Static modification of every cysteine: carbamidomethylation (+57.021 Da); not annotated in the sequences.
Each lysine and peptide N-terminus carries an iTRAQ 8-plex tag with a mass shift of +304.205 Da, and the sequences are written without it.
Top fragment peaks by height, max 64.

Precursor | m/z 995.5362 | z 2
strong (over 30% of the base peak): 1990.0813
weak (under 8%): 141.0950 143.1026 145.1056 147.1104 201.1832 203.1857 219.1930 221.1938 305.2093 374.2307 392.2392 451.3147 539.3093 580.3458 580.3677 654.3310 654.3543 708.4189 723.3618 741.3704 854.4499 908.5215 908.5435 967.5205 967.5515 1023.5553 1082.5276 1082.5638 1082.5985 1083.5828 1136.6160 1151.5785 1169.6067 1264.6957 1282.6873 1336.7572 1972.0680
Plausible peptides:
* SFDSLLDSLQEK: 99%
Mods: only the fixed ones
Error: -15.1 ppm
Protein's organism: Arachis hypogaea
Residues whose order the peaks leave open: none
Peaks accounted for: y1 (451.3147), y2 (580.3677), y3 (708.4189), y5 (908.5435), y6 (1023.5553), y9 (1336.7572), b1 (392.2392), b2 (539.3093), b3 (654.3310), b4 (741.3704), b5 (854.4499), b6 (967.5515), b7 (1082.5638), b8 (1169.6067), b9 (1282.6873), b4-18 (723.3618), b8-18 (1151.5785), b9-18 (1264.6957), p (1990.0813), cleaved tag (305.2093)

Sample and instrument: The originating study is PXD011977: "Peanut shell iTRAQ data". Organism: Arachis hypogaea. Conditions of this sample: run type: fraction series; material: shell; extract: high-pH reversed-phase peptide fraction; itraq channels: mixed treatment conditions. Enzyme: trypsin. Spectrometer: TripleTOF 5600.